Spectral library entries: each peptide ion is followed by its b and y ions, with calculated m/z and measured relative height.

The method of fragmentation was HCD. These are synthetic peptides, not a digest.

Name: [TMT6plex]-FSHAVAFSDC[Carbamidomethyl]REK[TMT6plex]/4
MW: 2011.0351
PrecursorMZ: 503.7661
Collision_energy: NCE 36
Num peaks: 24
301.168 100 b3++
331.213 2 y3++
336.687 44 b4++
376.276 19 y1+
377.239 10 b1+
386.221 11 b5++
411.229 75 y4++
421.740 10 b6++
464.271 48 b2+
468.742 3 y5++
505.318 10 y2+
512.258 9 y6++
585.792 24 y7++
596.303 1 b9++
601.330 24 b3+
621.311 74 y8++
670.845 42 y9++
672.367 16 b4+
706.364 20 y10++
771.435 3 b5+
821.450 2 y4+
842.472 2 b6+
1023.509 2 y6+
1170.578 1 y7+

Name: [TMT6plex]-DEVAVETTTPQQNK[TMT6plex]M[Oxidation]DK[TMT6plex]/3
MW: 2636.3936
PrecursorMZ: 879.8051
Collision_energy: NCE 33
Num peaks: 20
345.197 40 b1+
376.276 57 y1+
474.240 75 b2+
491.303 13 y2+
573.308 61 b3+
619.352 1 y6++
638.338 2 y3+
644.345 100 b4+
731.908 5 y8++
743.414 57 b5+
782.432 2 y9++
872.456 46 b6+
973.504 17 b7+
1000.539 5 b14++
1074.552 7 b8+
1131.570 6 b16++
1175.599 9 b9+
1462.809 2 y8+
1528.769 2 b12+
1642.812 1 b13+

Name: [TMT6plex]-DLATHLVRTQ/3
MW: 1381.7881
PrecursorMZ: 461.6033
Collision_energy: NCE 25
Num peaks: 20
147.076 10 y1+
248.124 3 y2+
308.692 2 y5++
345.197 12 b1+
377.222 63 y6++
384.216 100 b5++
404.225 9 y3+
427.746 11 y7++
440.758 33 b6++
458.281 7 b2+
463.264 1 y8++
490.292 3 b7++
503.294 67 y4+
519.806 11 y9++
529.318 20 b3+
568.343 2 b8++
616.378 58 y5+
630.366 38 b4+
753.437 7 y6+
767.425 3 b5+

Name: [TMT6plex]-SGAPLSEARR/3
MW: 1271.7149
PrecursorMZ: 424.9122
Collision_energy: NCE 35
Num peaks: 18
175.119 36 y1+
201.632 27 y3++
266.154 2 y4++
309.670 7 y5++
374.224 9 b2+
402.257 5 y3+
414.738 14 y7++
445.261 100 b3+
450.257 2 y8++
478.767 5 y9++
531.300 5 y4+
542.314 2 b4+
549.809 11 b9++
618.332 9 y5+
655.398 7 b5+
742.430 2 b6+
828.469 2 y7+
871.472 5 b7+

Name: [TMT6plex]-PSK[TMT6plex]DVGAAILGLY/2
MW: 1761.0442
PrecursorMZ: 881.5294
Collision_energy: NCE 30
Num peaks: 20
182.081 3 y1+
295.165 3 y2+
352.187 1 y3+
465.271 3 y4+
521.818 2 b6++
557.337 9 b7++
578.355 1 y5+
592.856 51 b8++
649.392 77 y6+
705.940 64 b10++
734.450 100 b11++
790.992 47 b12++
886.540 5 b4+
985.608 2 b5+
1042.630 1 b6+
1113.667 4 b7+
1184.704 8 b8+
1297.788 9 b9+
1410.872 3 b10+
1467.894 3 b11+

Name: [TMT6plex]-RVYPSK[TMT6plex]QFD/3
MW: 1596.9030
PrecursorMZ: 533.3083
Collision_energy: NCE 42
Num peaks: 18
134.045 38 y1+
193.639 100 b1++
243.174 18 b2++
281.113 40 y2+
324.705 20 b3++
373.232 13 b4++
386.271 70 b1+
416.748 17 b5++
475.761 16 y6++
485.340 26 b2+
595.377 74 b6++
648.403 33 b3+
659.406 37 b7++
766.430 20 y4+
832.488 38 b5+
853.462 30 y5+
950.514 37 y6+
1113.578 17 y7+

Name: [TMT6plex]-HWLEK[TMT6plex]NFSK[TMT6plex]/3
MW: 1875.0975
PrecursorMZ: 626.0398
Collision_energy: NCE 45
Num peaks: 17
184.118 4 b1++
367.229 100 b1+
376.276 43 y1+
463.308 34 y2+
541.342 9 y5++
553.308 40 b2+
605.863 8 y6++
610.376 26 y3+
633.872 3 b6++
662.405 7 y7++
666.393 20 b3+
707.406 7 b7++
724.419 29 y4+
755.445 9 y8++
795.435 19 b4+
1081.677 5 y5+
1210.720 7 y6+

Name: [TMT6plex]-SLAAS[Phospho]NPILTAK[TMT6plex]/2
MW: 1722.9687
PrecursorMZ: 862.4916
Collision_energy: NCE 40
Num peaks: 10
317.202 88 b1+
376.276 100 y1+
430.286 74 b2+
447.313 49 y2+
501.323 83 b3+
548.361 64 y3+
572.361 38 b4+
661.445 42 y4+
871.581 42 y6+
985.624 7 y7+

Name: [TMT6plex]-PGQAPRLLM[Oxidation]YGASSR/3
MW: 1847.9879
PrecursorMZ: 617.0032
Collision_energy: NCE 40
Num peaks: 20
175.119 99 y1+
262.151 16 y2+
349.183 11 y3+
384.244 14 b2+
418.751 53 b6++
420.220 10 y4+
475.293 10 b7++
477.242 46 y5+
512.303 70 b3+
531.835 21 b8++
583.340 100 b4+
605.352 14 b9++
633.835 3 y11++
640.305 59 y6+
680.393 6 b5+
715.395 13 b11++
750.913 4 b12++
787.340 7 y7+
900.424 3 y8+
1013.508 3 y9+

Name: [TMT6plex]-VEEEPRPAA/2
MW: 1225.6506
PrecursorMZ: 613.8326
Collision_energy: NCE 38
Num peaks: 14
258.145 26 y3+
329.239 15 b1+
414.246 1 y4+
458.281 14 b2+
485.264 36 b6++
511.299 100 y5+
533.790 1 b7++
569.309 4 b8++
587.324 27 b3+
640.341 7 y6+
716.366 65 b4+
769.384 7 y7+
813.419 2 b5+
898.427 9 y8+

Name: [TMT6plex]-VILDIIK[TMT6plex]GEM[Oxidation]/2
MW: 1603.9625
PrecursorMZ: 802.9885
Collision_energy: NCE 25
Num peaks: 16
166.053 15 y1+
329.239 55 b1+
442.323 40 b2+
555.407 36 b3+
627.433 95 b7++
655.944 14 b8++
670.434 62 b4+
709.375 33 y4+
720.466 100 b9++
783.518 26 b5+
822.459 22 y5+
896.602 19 b6+
935.543 43 y6+
1050.570 21 y7+
1163.654 18 y8+
1276.738 15 y9+